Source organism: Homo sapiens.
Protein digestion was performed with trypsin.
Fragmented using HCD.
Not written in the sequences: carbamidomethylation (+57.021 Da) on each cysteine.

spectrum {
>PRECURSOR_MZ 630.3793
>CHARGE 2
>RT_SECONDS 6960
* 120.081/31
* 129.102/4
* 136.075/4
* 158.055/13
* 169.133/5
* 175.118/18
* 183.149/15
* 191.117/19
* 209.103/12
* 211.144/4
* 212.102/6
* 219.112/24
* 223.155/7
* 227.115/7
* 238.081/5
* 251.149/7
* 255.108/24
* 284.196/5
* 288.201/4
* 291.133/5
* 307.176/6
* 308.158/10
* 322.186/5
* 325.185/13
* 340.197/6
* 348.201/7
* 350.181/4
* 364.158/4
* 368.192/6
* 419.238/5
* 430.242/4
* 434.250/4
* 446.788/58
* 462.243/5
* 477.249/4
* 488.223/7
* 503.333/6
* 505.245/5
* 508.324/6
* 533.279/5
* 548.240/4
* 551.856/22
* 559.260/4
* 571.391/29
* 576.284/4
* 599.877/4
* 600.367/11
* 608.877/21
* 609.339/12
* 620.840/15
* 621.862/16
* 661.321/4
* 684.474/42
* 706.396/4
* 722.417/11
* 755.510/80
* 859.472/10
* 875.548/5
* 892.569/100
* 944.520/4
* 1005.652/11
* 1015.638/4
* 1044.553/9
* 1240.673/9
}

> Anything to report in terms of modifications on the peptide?
Yes. What should be reported: carbamylation on the N-terminus.

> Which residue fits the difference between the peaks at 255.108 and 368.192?
Gap: 113.084 | Match: leucine or isoleucine (L/I) | Residue mass: 113.084

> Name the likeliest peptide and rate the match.
  [Carbamyl]-NPIHAIGLLIR 0.99

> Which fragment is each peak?
175.118: y_1 +R
288.201: y_2 +I
571.391: y_5 +GLL
684.474: y_6 +I
755.510: y_7 +A
892.569: y_8 +H
446.788: y_8++
1005.652: y_9 +I
503.333: y_9++
551.856: y_10++ +P
158.055: b_1 +[Carbamyl]-N
255.108: b_2 +P
368.192: b_3 +I
505.245: b_4 +H
576.284: b_5 +A
859.472: b_8 +IGL
430.242: b_8++
875.548: y_8-NH3
238.081: b_2-NH3
350.181: b_3-H2O
488.223: b_4-NH3
559.260: b_5-NH3
227.115: a_2
340.197: a_3
621.862: parent-NH3++
183.149: int(PI-CO)
209.103: int(HA)
211.144: int(PI)
223.155: int(IH-CO)
251.149: int(IH)
284.196: int(IGL)
322.186: int(IHA)
348.201: int(PIH)
419.238: int(PIHA)